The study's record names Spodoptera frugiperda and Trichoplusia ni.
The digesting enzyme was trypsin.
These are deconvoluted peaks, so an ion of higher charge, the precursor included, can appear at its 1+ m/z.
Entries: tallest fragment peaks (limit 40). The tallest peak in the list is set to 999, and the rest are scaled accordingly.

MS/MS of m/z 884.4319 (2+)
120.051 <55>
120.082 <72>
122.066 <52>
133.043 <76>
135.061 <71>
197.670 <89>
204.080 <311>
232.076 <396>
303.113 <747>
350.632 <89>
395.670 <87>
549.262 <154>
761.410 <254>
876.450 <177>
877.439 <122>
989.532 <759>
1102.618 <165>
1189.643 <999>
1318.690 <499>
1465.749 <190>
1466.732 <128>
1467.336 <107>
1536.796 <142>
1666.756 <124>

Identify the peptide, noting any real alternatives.
C[Carbamidomethyl]AAFESLLDVIASESR, very strong

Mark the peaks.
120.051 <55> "none"
120.082 <72> "immonium F"
122.066 <52> "none"
133.043 <76> "a1"
135.061 <71> "none"
197.670 <89> "none"
204.080 <311> "a2"
232.076 <396> "b2"
303.113 <747> "b3"
350.632 <89> "none"
395.670 <87> "none"
549.262 <154> "y5"
761.410 <254> "y7"
876.450 <177> "y8"
877.439 <122> "none"
989.532 <759> "y9"
1102.618 <165> "y10"
1189.643 <999> "y11"
1318.690 <499> "y12"
1465.749 <190> "y13"
1466.732 <128> "none"
1467.336 <107> "none"
1536.796 <142> "y14"
1666.756 <124> "none"

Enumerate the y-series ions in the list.
y5, y7, y8, y9, y10, y11, y12, y13 and y14.